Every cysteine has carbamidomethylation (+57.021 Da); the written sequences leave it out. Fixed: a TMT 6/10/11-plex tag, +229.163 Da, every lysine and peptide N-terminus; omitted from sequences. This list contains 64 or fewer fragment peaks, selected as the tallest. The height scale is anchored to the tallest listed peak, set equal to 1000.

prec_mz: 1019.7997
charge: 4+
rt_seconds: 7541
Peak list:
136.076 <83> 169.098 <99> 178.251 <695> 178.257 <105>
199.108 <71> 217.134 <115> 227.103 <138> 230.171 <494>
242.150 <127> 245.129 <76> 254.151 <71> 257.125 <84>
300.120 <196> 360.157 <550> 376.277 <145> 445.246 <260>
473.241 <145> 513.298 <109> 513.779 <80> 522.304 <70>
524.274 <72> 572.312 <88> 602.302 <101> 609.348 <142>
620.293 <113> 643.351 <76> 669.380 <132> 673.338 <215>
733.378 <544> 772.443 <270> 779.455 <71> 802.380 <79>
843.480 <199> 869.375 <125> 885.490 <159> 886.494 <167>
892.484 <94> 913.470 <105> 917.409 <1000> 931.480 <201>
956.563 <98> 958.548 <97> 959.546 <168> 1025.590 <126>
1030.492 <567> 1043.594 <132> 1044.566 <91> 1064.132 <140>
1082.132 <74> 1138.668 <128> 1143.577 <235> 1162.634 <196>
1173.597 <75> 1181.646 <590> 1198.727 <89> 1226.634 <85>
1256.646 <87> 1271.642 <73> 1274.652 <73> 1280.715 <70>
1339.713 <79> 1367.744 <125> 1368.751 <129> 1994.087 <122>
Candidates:
1. GGEEAEDLLQAGIPFDIVPGVTSAISVPAYAGIPVTHR 90%
Formula: C181[13C]4H292N45[15N]O57
Calculated monoisotopic mass: 4075.1469 Da
Mass error: +5.6 ppm
Cleavages seen: 12 of 37
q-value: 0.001
From protein: uroporphyrinogen-III C-methyltransferase (Dhaf_3353, B8G2M1)
Organism: Desulfitobacterium hafniense
Observed mass: 4075.170 Da
Residues whose order the peaks leave open: G1-E4, A11-I25, P28-A31, G32-I33, P34-R38
Interpreted peaks: y5 = 609.348, y7 = 779.455, y11 = 1181.646, y12 = 1280.715, y13 = 1367.744, b4 = 602.302, b5 = 673.338, b6 = 802.380, b7 = 917.409, b8 = 1030.492, b9 = 1143.577, b10 = 1271.642, internal AGI = 242.150, internal VPG = 254.151, internal QAG = 257.125, internal PFD = 360.157, internal IPFD = 473.241, internal PFDIV = 572.312, immonium Y = 136.076, cleaved tag = 230.171, y13 isotope = 1368.751

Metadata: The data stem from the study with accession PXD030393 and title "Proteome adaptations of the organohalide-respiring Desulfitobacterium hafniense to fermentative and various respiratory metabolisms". The sample material stems from Desulfitobacterium hafniense DCB-2. Experimental condition: strain: DCB-2; material: cells; extract: OFF-Gel peptide fraction; fraction: 01. enzyme=trypsin. Spectra were recorded on Orbitrap Fusion Lumos using HCD fragmentation.